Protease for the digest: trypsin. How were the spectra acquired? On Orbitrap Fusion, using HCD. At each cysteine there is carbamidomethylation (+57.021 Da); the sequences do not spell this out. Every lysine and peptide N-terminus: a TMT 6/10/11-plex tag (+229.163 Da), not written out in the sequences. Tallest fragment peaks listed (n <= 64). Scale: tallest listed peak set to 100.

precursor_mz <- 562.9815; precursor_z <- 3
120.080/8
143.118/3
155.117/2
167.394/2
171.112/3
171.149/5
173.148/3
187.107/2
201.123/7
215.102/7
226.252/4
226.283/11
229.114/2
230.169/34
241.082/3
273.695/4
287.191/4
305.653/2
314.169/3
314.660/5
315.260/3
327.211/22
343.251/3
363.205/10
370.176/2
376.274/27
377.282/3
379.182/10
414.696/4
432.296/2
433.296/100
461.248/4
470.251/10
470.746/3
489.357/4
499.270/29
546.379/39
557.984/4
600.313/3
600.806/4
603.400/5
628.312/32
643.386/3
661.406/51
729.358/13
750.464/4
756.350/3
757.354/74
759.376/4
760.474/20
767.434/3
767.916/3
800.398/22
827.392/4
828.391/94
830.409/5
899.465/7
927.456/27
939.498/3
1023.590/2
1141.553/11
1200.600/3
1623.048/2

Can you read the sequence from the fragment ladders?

Taking the precursor at m/z 562.9815 with its charge of 3+, we get a neutral mass of 1685.923 Da.

The y-ion series, read from the C-terminus, with a start of 19.018 (water plus a proton):
y1 376.274: +357.256 = K(+229.16)
y2 433.296: +57.022 = G
y3 546.379: +113.083 = L/I
y4 661.406: +115.027 = D
y5 760.474: +99.068 = V
What remains between the final y ion and the whole peptide (MH+)? 926.46 = unidentified residues

Series: b; read from: N-terminus; start: a proton (1.007):
b1 287.191: +286.184 = G with the terminal +229.16
b3 499.270: +212.079 = a gap, perhaps D + P
b4 628.312: +129.042 = E
b5 757.354: +129.042 = E
b6 828.391: +71.037 = A
b7 927.456: +99.065 = V
b9 1141.553: +214.097 = a gap, perhaps D + V
The gap from the last b ion to the whole peptide (MH+, less water) is 527.37, which corresponds to unidentified residues

Result: G(212.079 Da)EEAVVDLGK, incomplete where a mass is shown. Each L may be isoleucine.

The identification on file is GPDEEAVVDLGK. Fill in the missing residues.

212.079: PD, 212.080 by calculation
Peptide mass: 1685.924 Da (calculated).

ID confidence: 99%
Peaks accounted for:
143.12 internal-AV-28
171.11 internal-AV
187.11 internal-VD-28
215.10 internal-VD
230.17 whole tag
273.70 y3^2
287.19 b1
314.17 internal-VVD
376.27 y1
433.30 y2
499.27 b3
546.38 y3
600.31 a4
628.31 b4
661.41 y4
729.36 a5
757.35 b5
760.47 y5
800.40 a6
828.39 b6
899.47 a7
927.46 b7
1141.55 b9